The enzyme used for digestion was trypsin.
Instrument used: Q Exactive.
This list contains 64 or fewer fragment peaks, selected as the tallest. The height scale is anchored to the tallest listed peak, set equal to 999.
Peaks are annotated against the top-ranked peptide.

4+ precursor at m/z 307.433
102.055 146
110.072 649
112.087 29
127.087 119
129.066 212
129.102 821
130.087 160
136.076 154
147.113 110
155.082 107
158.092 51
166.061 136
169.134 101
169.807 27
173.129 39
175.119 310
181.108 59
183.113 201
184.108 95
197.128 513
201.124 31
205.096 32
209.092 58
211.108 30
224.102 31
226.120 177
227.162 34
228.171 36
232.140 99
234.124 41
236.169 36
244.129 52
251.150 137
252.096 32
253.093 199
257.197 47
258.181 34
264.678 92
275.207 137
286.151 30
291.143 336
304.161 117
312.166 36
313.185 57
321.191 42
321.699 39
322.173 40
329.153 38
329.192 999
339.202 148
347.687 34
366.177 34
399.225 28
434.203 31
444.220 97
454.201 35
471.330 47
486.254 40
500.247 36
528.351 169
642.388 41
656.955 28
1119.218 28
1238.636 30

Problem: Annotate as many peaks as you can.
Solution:
y1: 147.113
y2: 275.207
y4: 471.330
y4++: 236.169
y5: 528.351
y5++: 264.678
y6: 642.388
y6++: 321.699
b2: 244.129
b4: 486.254
y1-H2O: 129.102
y1-NH3: 130.087
y2-H2O: 257.197
y2-NH3: 258.181
y6-NH3++: 313.185
b2-H2O: 226.120
b3-H2O: 339.202
Imm-E: 102.055

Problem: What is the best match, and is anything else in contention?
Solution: DKLEVNGPVKK
P(correct): 0.99